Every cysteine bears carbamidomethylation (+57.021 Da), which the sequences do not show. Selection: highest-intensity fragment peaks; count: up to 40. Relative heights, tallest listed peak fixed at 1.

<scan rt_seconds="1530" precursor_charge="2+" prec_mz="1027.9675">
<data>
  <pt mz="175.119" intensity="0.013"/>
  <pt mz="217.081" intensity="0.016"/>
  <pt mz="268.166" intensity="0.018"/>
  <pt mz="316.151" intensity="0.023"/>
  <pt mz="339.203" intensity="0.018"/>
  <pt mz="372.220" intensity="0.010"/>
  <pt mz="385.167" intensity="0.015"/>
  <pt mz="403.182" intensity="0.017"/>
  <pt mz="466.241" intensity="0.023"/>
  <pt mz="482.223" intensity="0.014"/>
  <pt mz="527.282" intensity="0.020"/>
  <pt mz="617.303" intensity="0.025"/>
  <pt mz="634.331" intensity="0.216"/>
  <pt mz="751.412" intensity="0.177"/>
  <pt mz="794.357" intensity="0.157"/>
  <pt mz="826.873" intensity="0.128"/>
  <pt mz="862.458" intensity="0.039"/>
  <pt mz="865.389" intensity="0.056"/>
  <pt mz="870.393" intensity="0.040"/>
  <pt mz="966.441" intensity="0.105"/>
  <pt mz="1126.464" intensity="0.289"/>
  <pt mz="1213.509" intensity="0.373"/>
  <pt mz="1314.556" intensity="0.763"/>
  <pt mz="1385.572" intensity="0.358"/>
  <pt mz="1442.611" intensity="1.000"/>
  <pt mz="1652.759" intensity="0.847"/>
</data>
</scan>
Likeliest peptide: TDVSPLGATSCTACPAGSFR (almost certain)
Mods: only the fixed ones
Formula: C84H135N25O31S2
Calculated mass: 2053.9197 Da
Intensity explained: 95%
Cleavages seen: 14 of 19
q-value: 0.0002
Precursor neutral mass: 2053.920 Da
Fragment assignments: 175.119 = y_1; 466.241 = y_4; 634.331 = y_6; 794.357 = y_7; 865.389 = y_8; 966.441 = y_9; 1126.464 = y_10; 1213.509 = y_11; 1314.556 = y_12; 1385.572 = y_13; 1442.611 = y_14; 1652.759 = y_16; 826.873 = y_16^2+; 870.393 = y_17^2+; 217.081 = b_2; 316.151 = b_3; 403.182 = b_4; 617.303 = y_6-NH3; 385.167 = b_4-H2O; 482.223 = b_5-H2O; 268.166 = PLG internal; 339.203 = PLGA internal; 527.282 = PLGATS internal

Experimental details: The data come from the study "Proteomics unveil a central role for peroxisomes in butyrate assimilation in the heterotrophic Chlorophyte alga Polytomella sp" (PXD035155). This sample is of Polytomella sp. SAG 198.80 origin. Sample conditions: strain: SAG 198.80; material: cells; medium: HBP medium with butyrate (1 gC/L); time: exponential growth phase. Proteolytic enzyme: trypsin. Instrument | Q Exactive HF.